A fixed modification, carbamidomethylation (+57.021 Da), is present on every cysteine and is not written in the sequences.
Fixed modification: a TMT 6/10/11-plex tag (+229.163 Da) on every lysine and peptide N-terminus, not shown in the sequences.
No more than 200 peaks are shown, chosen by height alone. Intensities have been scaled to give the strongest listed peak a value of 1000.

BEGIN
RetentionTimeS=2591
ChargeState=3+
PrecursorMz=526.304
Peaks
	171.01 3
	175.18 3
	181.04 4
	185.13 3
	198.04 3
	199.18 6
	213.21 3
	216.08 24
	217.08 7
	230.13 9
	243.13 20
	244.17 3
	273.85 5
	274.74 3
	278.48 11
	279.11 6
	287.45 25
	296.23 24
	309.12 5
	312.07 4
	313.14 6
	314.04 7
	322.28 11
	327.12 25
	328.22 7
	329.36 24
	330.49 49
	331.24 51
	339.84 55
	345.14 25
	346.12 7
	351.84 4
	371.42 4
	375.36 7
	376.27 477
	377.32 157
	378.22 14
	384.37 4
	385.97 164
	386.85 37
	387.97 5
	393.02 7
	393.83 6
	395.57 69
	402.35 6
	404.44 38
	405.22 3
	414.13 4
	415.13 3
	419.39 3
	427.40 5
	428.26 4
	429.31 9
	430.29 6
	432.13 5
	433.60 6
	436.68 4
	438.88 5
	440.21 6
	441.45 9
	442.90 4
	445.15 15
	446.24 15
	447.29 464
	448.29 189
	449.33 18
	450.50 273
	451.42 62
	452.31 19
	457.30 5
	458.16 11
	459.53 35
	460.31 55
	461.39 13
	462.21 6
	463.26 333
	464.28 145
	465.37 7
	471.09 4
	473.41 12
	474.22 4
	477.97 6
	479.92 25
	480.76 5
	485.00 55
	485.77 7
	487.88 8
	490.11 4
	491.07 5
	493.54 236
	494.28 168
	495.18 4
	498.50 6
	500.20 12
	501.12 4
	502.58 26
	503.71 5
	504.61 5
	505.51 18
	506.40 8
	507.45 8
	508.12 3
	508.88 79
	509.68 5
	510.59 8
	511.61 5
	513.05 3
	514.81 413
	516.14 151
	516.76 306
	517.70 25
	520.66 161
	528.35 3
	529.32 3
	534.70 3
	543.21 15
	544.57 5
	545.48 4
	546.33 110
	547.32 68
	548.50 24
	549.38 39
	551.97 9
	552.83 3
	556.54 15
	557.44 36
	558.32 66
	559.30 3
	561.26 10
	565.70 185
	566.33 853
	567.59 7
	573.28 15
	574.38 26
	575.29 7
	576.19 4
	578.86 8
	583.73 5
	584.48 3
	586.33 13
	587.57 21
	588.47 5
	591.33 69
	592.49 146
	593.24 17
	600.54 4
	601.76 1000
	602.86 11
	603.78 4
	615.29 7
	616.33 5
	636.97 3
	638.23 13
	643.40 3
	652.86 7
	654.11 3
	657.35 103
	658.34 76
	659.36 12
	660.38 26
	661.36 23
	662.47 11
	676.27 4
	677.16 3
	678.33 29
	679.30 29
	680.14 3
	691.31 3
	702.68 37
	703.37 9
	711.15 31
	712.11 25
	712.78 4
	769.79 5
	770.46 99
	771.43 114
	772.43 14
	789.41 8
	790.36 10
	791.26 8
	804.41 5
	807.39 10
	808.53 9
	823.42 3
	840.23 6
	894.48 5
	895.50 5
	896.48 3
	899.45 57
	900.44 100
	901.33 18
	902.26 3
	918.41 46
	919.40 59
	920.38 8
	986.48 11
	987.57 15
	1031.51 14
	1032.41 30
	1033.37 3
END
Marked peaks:
mz,ion
376.27,y1 +K
463.26,y2 +S
591.33,y3 +Q
678.33,y4 +S
404.44,y5(2+) +E
657.35,b4
770.46,b5 +I
385.97,b5(2+)
899.45,b6 +E
450.50,b6(2+)
493.54,b7(2+) +S
601.76,b9(2+) +QS
574.38,y3-NH3
660.38,y4-H2O
592.49,b9-H2O(2+)
331.24,a1
520.66,p-H2O(3+)
377.32,y1 M+1
575.29,y3-NH3 M+1
Proposed peptide: ENLAIESQSK (prob. 0.99)
Modifications: only the fixed ones
Theoretical neutral mass: 1575.8874 Da
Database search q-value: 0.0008
Taxon: Homo sapiens
Order taken from the database: E1-A4

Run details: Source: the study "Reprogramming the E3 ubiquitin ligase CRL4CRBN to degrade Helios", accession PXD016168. The sample was taken from Homo sapiens. Recorded for this sample: run type: fraction series; strain: Jurkat; material: cells; health: T-cell acute lymphoblastic leukemia cell line; time: 4 hours; tmt channels: vehicle (DMSO) x3, ALV1 1 µM, ALV2 1 µM; fraction: 5. The digestion used trypsin. Fragmentation by CID; spectra measured on Orbitrap Fusion Lumos. MS2 resolution: low (0.5 m/z tolerance).